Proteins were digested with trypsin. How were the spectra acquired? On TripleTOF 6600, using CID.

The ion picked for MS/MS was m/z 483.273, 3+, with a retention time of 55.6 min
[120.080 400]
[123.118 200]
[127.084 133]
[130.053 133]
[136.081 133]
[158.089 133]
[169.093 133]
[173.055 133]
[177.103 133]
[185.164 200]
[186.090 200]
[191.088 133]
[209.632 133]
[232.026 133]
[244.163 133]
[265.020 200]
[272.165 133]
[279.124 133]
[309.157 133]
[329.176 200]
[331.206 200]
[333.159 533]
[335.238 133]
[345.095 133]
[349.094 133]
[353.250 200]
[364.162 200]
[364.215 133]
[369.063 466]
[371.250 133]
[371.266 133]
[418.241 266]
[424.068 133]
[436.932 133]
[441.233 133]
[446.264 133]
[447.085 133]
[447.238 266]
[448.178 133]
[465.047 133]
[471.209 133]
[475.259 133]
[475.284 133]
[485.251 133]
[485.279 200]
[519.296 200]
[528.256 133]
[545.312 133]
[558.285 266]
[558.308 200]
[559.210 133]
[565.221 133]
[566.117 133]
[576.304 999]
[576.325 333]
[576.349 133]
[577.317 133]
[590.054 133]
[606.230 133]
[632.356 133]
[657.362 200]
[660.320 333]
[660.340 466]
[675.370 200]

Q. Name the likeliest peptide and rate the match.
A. NAFLVDIVGTSVGR
P(correct): 0.99

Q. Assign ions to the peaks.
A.
- y6, 576.304
- b3, 333.159
- b6, 660.340
- immonium F, 120.080
- y4, 418.241
- b2, 186.090
- y3, 331.206
- y5, 519.296
- y6-H2O, 558.308
- y7-H2O, 657.362
- y7, 675.370
- int. FLVD, 475.259
- b5, 545.312